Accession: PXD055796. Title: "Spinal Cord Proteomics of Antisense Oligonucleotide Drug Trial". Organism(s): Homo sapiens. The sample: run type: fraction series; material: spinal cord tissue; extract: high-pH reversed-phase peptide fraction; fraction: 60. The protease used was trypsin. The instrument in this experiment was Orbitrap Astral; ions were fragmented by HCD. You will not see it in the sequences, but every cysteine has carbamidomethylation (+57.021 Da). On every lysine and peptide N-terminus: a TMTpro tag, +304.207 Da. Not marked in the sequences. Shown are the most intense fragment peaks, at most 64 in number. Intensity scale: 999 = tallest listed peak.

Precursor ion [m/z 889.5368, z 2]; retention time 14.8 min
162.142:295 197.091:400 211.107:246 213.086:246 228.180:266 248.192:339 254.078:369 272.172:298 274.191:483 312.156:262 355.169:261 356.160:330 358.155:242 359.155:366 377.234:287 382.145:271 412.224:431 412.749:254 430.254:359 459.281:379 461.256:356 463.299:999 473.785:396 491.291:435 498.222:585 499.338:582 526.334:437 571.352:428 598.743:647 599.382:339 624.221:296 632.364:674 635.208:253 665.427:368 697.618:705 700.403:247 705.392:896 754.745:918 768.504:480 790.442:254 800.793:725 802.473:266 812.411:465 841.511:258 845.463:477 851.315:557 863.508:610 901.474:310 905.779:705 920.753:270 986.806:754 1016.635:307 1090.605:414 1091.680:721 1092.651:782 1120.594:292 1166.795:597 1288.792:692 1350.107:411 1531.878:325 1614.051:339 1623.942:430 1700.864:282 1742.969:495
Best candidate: WPVHLLETLLPR [90%]
Elemental formula: C79[13C]7H137N19[15N]2O19 | Backbone bonds with an ion: 5 of 11 | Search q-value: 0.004 | Measured neutral mass: 1777.059 Da
Peak assignments:
272.172: y2
412.749: y7-17^2+
463.299: a1
491.291: b1
599.382: y5
802.473: b11^2+
841.511: y7